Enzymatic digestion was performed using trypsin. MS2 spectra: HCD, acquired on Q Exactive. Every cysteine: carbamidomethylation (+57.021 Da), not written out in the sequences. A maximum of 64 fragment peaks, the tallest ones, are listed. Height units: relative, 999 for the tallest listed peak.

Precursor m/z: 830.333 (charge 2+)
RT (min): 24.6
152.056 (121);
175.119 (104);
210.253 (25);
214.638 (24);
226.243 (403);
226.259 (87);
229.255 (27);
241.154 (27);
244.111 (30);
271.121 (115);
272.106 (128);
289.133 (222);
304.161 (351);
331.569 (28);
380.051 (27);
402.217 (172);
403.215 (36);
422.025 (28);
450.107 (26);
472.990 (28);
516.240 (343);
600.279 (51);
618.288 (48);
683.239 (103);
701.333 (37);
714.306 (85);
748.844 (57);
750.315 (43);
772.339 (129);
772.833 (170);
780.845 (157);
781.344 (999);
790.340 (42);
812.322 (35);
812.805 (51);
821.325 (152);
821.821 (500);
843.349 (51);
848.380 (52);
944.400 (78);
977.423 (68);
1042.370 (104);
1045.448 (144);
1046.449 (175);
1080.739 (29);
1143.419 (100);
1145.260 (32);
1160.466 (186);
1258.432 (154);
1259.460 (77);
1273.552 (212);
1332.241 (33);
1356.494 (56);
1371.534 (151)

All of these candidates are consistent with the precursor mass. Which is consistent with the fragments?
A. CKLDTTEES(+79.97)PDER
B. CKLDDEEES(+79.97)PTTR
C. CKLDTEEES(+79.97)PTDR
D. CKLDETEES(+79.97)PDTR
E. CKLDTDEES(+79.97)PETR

A fits best. The b and y ion matches total 14 for A, 7 for B, 9 for C, 7 for D and 9 for E.

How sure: 0.99
Assigned peaks: {"y1": 175.119, "b2-H2O": 271.121, "b2-NH3": 272.106, "b2": 289.133, "y2": 304.161, "b3": 402.217, "y4": 516.240, "b5-H2O": 600.279, "b5": 618.288, "y5": 683.239, "b6-H2O": 701.333, "y6-H3PO4": 714.306, "y12++": 750.315, "parent-H3PO4++": 781.344, "parent-H2O++": 821.325, "parent-NH3++": 821.821, "y7-H3PO4": 843.349, "b7": 848.380, "y8-H3PO4": 944.400, "b8": 977.423, "y8": 1042.370, "y9-H3PO4": 1045.448, "b9-H3PO4": 1046.449, "y9": 1143.419, "y10-H3PO4": 1160.466, "y11-H3PO4": 1273.552, "b11": 1356.494, "y11": 1371.534}